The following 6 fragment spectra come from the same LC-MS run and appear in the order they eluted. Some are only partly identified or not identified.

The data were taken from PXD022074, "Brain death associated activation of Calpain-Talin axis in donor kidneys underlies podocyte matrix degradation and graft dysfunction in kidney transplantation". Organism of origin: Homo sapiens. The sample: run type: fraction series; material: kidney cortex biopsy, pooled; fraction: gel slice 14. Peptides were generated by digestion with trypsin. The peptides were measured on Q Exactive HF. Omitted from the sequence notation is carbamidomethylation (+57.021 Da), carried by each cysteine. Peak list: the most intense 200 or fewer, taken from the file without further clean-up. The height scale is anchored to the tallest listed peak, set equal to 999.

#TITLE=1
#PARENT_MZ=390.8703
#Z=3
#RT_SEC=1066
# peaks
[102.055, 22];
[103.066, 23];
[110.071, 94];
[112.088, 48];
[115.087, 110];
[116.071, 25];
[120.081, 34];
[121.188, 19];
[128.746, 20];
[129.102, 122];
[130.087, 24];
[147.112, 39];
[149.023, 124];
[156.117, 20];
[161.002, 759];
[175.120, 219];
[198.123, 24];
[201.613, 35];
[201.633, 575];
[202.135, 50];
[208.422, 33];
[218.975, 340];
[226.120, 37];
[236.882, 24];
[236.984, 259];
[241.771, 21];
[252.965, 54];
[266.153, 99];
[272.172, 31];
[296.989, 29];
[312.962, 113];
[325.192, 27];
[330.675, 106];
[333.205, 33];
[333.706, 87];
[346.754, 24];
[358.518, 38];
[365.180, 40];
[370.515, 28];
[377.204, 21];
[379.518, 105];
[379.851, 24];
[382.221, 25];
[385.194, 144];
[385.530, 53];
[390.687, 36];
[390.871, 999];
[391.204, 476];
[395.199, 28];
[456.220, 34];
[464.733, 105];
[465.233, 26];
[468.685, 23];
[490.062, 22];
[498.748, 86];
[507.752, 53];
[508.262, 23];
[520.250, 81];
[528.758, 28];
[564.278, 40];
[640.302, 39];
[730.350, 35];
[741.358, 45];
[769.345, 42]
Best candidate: [Delta:H(2)C(2)]-AQREEEARR - 0.80; something unlisted - 0.20
Assigned peaks: 175.120 [y1], 201.633 [y3++], 266.153 [y4++], 330.675 [y5++], 395.199 [y6++], 358.518 [y8+++], 226.120 [b2], 382.221 [b3], 640.302 [b5], 769.345 [b6], 498.748 [b8++], 464.733 [y7-NH3++], 528.758 [y8-NH3++], 198.123 [a2], 741.358 [a6], 385.194 [precursor-NH3+++], 390.871 [precursor+++], 102.055 [imm(E)], 112.088 [imm(R-NH3)], 202.135 [y3++ M+1], 385.530 [precursor-NH3+++ M+1], 391.204 [precursor+++ M+1], 465.233 [y7-NH3++ M+1]

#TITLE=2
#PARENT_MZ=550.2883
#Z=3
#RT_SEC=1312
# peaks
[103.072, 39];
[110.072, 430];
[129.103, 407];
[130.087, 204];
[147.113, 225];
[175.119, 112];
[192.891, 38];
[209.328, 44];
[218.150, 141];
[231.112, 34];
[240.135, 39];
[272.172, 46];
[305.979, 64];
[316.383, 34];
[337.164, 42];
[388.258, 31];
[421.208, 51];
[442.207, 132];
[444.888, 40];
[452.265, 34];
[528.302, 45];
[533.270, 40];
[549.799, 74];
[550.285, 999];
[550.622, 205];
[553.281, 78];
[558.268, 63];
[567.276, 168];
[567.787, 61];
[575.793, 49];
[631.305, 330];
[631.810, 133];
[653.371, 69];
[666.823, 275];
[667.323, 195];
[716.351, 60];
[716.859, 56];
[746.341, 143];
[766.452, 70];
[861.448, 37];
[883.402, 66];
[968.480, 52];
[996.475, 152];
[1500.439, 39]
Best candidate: [Acetyl]-RGSNTTSHLHQAVAK - 0.80; something unlisted - 0.20
Assigned peaks: 147.113 [y1], 218.150 [y2], 388.258 [y4], 653.371 [y6], 766.452 [y7], 452.265 [y8++], 558.268 [b5], 746.341 [b7], 883.402 [b8], 442.207 [b8++], 996.475 [b9], 567.276 [b10++], 631.305 [b11++], 666.823 [b12++], 716.351 [b13++], 129.103 [y1-H2O], 130.087 [y1-NH3], 550.285 [precursor+++], 337.164 [internal HQA], 110.072 [imm(H)], 550.622 [precursor+++ M+1], 631.810 [b11++ M+1], 667.323 [b12++ M+1]

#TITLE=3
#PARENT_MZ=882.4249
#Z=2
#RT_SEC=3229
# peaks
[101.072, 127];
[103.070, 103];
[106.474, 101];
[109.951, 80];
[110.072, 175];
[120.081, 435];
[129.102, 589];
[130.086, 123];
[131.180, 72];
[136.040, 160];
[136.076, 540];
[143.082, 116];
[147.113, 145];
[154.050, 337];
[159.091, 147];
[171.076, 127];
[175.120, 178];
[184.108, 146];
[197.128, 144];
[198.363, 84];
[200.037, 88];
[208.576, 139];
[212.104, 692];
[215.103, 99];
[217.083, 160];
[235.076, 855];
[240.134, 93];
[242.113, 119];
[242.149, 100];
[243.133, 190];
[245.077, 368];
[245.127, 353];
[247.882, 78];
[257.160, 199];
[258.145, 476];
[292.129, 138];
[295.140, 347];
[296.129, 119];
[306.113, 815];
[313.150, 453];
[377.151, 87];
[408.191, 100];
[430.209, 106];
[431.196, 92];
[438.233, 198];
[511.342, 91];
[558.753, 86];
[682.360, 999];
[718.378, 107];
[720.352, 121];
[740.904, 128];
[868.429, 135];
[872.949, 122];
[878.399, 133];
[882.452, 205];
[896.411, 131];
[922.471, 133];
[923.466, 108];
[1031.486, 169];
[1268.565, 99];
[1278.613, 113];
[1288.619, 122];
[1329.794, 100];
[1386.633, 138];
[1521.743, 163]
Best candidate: [Delta:H(2)C(2)]-ANTYEKYWPFYQK - 0.85; something unlisted - 0.15
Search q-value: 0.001
Assigned peaks: 147.113 [y1], 438.233 [y3], 682.360 [y5], 868.429 [y6], 1031.486 [y7], 1288.619 [y9], 212.104 [b2], 313.150 [b3], 896.411 [b7], 129.102 [y1-H2O], 130.086 [y1-NH3], 257.160 [y2-H2O], 258.145 [y2-NH3], 295.140 [b3-H2O], 296.129 [b3-NH3], 878.399 [b7-H2O], 184.108 [a2], 245.127 [internal PF], 292.129 [internal YQ], 408.191 [internal PFY], 101.072 [imm(Q)], 120.081 [imm(F)], 136.076 [imm(Y)], 159.091 [imm(W)]

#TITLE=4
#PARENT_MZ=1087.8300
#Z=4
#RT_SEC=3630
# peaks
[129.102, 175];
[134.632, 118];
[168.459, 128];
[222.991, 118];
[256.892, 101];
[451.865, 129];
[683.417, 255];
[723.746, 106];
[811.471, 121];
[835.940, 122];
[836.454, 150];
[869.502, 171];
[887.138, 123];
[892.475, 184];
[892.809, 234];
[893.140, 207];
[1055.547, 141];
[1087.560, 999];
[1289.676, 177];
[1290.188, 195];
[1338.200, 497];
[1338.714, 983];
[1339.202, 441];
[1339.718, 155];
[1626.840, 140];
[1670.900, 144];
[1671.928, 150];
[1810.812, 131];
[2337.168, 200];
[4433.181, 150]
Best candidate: VVRNAGPIANYLQQVMQEARQNPPPNLPPGSLVM[Oxidation]LYEPK at M+3 - 0.45; GEVVSIKIPFSGKPDPVITWQKGQDLIDNNGHYQVIVTR - 0.10; VVRNAGPIANYLQQVMQEARQNPPPNLPP[Oxidation]GSLVMLYEPK at M+3 - 0.10; something unlisted - 0.35
Assigned peaks under the best match: 1670.900 [y15], 835.940 [y15++], 1289.676 [b23++], 1338.200 [b24++], 892.475 [b24+++], 129.102 [y1-H2O], 892.809 [b24+++ M+1], 893.140 [b24+++ M+2], 1290.188 [b23++ M+1]

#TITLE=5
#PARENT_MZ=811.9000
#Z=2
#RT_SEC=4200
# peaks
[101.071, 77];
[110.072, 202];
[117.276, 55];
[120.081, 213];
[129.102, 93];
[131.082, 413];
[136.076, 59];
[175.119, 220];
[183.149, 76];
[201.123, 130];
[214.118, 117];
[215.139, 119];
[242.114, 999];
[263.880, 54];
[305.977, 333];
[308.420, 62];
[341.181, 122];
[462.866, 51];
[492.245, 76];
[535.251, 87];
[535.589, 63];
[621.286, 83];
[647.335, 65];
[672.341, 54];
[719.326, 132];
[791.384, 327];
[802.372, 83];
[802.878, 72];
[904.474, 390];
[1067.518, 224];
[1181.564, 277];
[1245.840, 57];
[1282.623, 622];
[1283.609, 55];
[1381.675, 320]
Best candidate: [Delta:H(2)C(2)]-SQVTNYLGIEWMR - 0.80; something unlisted - 0.20
Assigned peaks: 175.119 [y1], 492.245 [y3], 621.286 [y4], 791.384 [y6], 904.474 [y7], 1067.518 [y8], 1181.564 [y9], 1282.623 [y10], 1381.675 [y11], 242.114 [b2], 341.181 [b3], 719.326 [b6], 214.118 [a2], 201.123 [internal VT], 101.071 [imm(Q)], 136.076 [imm(Y)]

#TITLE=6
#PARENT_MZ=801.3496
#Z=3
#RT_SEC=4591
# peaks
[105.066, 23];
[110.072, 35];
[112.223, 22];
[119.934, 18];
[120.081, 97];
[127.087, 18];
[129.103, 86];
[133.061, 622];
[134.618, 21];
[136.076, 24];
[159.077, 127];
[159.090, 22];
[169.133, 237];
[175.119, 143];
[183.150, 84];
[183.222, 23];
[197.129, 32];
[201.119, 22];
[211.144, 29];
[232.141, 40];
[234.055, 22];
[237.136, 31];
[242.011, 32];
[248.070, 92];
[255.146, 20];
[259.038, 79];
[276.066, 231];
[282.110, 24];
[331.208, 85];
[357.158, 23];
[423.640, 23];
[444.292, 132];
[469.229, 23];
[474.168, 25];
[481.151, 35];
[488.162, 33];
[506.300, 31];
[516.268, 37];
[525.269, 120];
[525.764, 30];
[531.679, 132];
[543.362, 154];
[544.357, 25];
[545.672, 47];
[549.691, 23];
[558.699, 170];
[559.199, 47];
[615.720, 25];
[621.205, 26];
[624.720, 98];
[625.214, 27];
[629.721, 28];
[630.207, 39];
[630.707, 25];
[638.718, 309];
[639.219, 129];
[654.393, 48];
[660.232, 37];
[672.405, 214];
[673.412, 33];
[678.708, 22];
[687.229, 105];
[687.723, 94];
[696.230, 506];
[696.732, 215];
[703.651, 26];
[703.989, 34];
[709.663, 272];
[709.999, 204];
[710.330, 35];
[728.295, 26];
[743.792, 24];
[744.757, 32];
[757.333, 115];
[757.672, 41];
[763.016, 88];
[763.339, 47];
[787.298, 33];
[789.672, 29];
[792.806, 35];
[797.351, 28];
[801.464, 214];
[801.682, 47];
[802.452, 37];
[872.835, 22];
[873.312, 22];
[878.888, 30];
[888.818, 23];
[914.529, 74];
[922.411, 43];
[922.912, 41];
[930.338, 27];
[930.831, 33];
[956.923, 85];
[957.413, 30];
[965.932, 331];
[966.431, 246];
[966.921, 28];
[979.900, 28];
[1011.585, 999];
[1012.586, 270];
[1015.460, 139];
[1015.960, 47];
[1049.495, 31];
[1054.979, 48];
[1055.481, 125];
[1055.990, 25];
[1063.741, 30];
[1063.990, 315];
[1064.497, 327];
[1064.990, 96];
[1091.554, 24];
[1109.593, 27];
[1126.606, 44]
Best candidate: DCPVSSYNEWDPLEEVIVGR with a calcium ion in place of two protons (+37.947 Da); the site is not settled - 0.90
Assigned peaks: 175.119 [y1], 232.141 [y2], 331.208 [y3], 444.292 [y4], 543.362 [y5], 672.405 [y6], 914.529 [y8], 1011.585 [y9], 506.300 [y9++], 1126.606 [y10], 797.351 [y13++], 878.888 [y14++], 922.411 [y15++], 965.932 [y16++], 1015.460 [y17++], 1063.990 [y18++], 709.663 [y18+++], 276.066 [b2], 654.393 [y6-H2O], 1109.593 [y10-NH3], 956.923 [y16-H2O++], 957.413 [y16-NH3++], 1054.979 [y18-H2O++], 1055.481 [y18-NH3++], 248.070 [a2], 169.133 [internal PV-CO], 183.150 [internal PL-CO], 197.129 [internal PV], 211.144 [internal PL], 357.158 [internal CPV], 469.229 [internal PLEE], 136.076 [imm(Y)], 159.090 [imm(W)], 673.412 [y6 M+1], 709.999 [y18+++ M+1], 710.330 [y18+++ M+2], 922.912 [y15++ M+1], 966.431 [y16++ M+1], 1012.586 [y9 M+1], 1015.960 [y17++ M+1], 1055.990 [y18-NH3++ M+1], 1064.497 [y18++ M+1], 1064.990 [y18++ M+2]